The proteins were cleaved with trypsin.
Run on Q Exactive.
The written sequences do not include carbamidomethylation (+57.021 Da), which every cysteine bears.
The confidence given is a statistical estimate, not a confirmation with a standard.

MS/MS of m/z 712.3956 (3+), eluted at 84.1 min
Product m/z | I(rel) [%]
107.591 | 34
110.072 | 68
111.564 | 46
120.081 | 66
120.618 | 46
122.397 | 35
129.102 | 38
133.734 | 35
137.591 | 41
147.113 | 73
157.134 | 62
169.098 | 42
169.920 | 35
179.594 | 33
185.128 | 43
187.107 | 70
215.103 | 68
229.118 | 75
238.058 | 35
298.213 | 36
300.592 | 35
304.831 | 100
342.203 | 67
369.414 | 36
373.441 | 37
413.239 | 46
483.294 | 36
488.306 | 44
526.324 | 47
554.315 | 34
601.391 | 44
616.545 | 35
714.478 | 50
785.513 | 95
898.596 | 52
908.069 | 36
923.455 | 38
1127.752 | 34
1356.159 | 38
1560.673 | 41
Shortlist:
- VDSASNHLVENALALLDLIK, 90%
Modified residues: none
Calculated mass: 2134.1634 Da
Precursor error: +0.7 ppm
Explained intensity: 41%
Measured neutral mass: 2134.165 Da
Residues whose order the peaks leave open: V1-D2, S3-V9, E10-A12, D17-I19
Fragment matches:
110.07  imm H
129.10  y1-18
147.11  y1
187.11  a2
215.10  b2
298.21  LAL internal
342.20  LVE internal
413.24  ALLD internal
488.31  y4
601.39  y5
714.48  y6
785.51  y7
898.60  y8
923.46  b9